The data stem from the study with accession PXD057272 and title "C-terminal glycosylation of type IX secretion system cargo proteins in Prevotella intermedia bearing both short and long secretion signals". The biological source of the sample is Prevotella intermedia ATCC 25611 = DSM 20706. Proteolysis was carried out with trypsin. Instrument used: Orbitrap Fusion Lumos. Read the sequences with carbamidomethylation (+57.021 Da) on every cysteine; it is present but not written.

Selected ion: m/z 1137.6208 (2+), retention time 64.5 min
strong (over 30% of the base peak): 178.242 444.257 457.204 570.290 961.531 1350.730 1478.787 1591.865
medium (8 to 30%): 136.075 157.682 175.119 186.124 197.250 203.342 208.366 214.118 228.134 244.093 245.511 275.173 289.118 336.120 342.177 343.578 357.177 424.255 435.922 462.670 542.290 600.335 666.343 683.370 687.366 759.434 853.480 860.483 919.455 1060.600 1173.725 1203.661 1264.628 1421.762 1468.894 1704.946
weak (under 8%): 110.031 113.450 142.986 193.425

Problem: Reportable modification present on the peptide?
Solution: Yes. On the peptide: methylation on E11.

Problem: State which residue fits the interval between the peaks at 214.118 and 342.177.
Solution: The residue mass of glutamine (Q) is 128.059, which matches the gap of 128.059.

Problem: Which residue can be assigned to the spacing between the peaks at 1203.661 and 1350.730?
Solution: Here the gap is 147.069, a match for phenylalanine (F) with its residue mass of 147.068.

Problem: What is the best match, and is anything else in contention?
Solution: NVQDIILGAFE(me)VTTTTLPTAR
Probability: 90%
Lower-ranked matches: none

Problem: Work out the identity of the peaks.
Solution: 175.12 [y1], 186.12 [a2], 214.12 [b2], 228.13 [internal-VQ], 244.09 [internal-QD], 342.18 [b3], 357.18 [internal-QDI], 444.26 [y4], 457.20 [b4], 542.29 [a5], 570.29 [b5], 666.34 [b6-NH3], 683.37 [b6], 759.43 [y7], 853.48 [b8], 860.48 [y8], 961.53 [y9], 1060.60 [y10], 1203.66 [y11], 1350.73 [y12], 1421.76 [y13], 1478.79 [y14], 1591.87 [y15], 1704.95 [y16]